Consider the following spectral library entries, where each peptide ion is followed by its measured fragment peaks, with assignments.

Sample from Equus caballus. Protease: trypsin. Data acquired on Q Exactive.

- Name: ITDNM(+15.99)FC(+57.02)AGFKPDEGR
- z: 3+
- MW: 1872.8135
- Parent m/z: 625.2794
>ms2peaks
573.263 : 100 y5
361.183 : 74 y3
187.144 : 52 a2
142.123 : 52
232.141 : 43 y2
140.071 : 32
905.450 : 32 y8
237.124 : 31
175.119 : 28 y1
976.485 : 28 y9
300.191 : 25
701.357 : 22 y6
136.076 : 21
1136.520 : 19 y10
377.112 : 17 internal DNM(+15.99)
289.096 : 15 internal C(+57.02)AG
215.139 : 15 b2
230.077 : 14 internal DN
1283.574 : 13 y11
158.092 : 13 y1-17
217.082 : 11 internal TD
203.139 : 10
313.116 : 9
303.930 : 8
262.086 : 7 internal NM(+15.99)
152.107 : 6
165.102 : 6
END
Confidence: 99%

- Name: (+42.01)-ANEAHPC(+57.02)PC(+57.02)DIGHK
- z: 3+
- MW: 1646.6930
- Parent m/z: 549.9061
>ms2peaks
175.119 : 100
257.161 : 40
1083.472 : 26 y9
826.390 : 24 y7
147.113 : 23 y1
277.155 : 21
136.076 : 20
341.194 : 20 y3
258.091 : 19
209.104 : 19
230.096 : 18
158.093 : 18
493.172 : 16
249.160 : 16
454.278 : 15 y4
569.307 : 15 y5
533.309 : 14
195.088 : 14
130.087 : 13 y1-17
220.710 : 13
284.172 : 12 y2
235.120 : 12
244.093 : 8
END
Confidence: 99%

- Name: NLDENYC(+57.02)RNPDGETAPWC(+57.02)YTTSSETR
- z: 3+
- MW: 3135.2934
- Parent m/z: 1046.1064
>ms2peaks
1387.596 : 100 y11
200.140 : 66 a2
1104.463 : 51 y9
138.055 : 46
284.140 : 46 internal PW
944.433 : 42 y8
276.167 : 34 y2
256.145 : 34 internal PW-28
228.135 : 32 b2
781.370 : 31 y7
204.087 : 23
1290.543 : 21 y10
1179.486 : 21 b9
680.323 : 20 y6
444.171 : 20 internal PWC(+57.02)
168.066 : 19
159.092 : 18 immonium W
175.119 : 17 y1
579.274 : 15 y5
136.076 : 14 immonium Y
1721.726 : 14 a15
155.118 : 14
213.087 : 14 internal PD
183.113 : 14
1749.710 : 11 b15
270.109 : 11 internal PDG
482.188 : 11
472.288 : 11
1164.441 : 10
1458.634 : 10 y12
211.108 : 10 b2-17
1065.443 : 9 b8
399.151 : 9 internal PDGE
343.162 : 9 b3
492.242 : 9 y4
366.139 : 8
1370.732 : 8
186.076 : 8
274.091 : 8
1559.680 : 7 y13
END
Confidence: 99%

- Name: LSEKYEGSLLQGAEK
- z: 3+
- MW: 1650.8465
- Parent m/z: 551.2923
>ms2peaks
175.119 : 100
404.215 : 86 y4
645.358 : 69 y6
136.076 : 62 immonium Y
515.246 : 61 y5-17
147.113 : 58 y1
266.114 : 53
240.134 : 53
159.092 : 49
258.145 : 42 y2-18
532.274 : 40 y5
173.129 : 35 a2
130.087 : 33 y1-17
711.386 : 33
514.263 : 25 y5-18
201.124 : 25 b2
199.072 : 24
276.156 : 24 y2
614.333 : 23
309.156 : 22
534.246 : 22
295.152 : 21
183.113 : 20 b2-18
894.422 : 20 b8
130.065 : 19
377.161 : 18
203.139 : 18
386.167 : 18 internal QGAE
158.093 : 17
242.150 : 16 internal LQ
216.098 : 16
132.081 : 15
347.193 : 15 y3
1194.604 : 15 y11
902.494 : 14 y9
1031.537 : 13 y10
758.444 : 12 y7
198.088 : 12
252.146 : 12
199.181 : 11
END
Confidence: 99%

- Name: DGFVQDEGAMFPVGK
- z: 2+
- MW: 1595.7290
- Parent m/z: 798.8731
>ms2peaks
400.255 : 100 y4
320.124 : 65 b3
204.134 : 61 y2
223.108 : 22
547.324 : 20 y5
219.149 : 19 internal FV-28
169.134 : 17 internal PV-28
136.076 : 17
484.167 : 13
130.087 : 13 y1-17
186.124 : 13 y2-18
275.102 : 12
147.113 : 12 y1
303.202 : 10 y3
173.056 : 10 b2
228.134 : 10 internal VQ
292.129 : 9 a3
261.156 : 9
373.135 : 8 internal QDE
201.123 : 8
678.365 : 8 y6
197.128 : 8 internal PV
806.421 : 7 y8
244.093 : 7 internal QD
220.801 : 7
245.128 : 7 internal FP
247.144 : 7 internal FV
1050.488 : 7 y10
175.119 : 7
382.246 : 7 y4-18
449.133 : 6
216.098 : 6 internal QD-28
254.150 : 6 internal PVG
818.423 : 6
1161.524 : 6 y11-17
419.193 : 6 b4
313.186 : 6
504.177 : 5
705.338 : 5
413.130 : 5
END
Confidence: 99%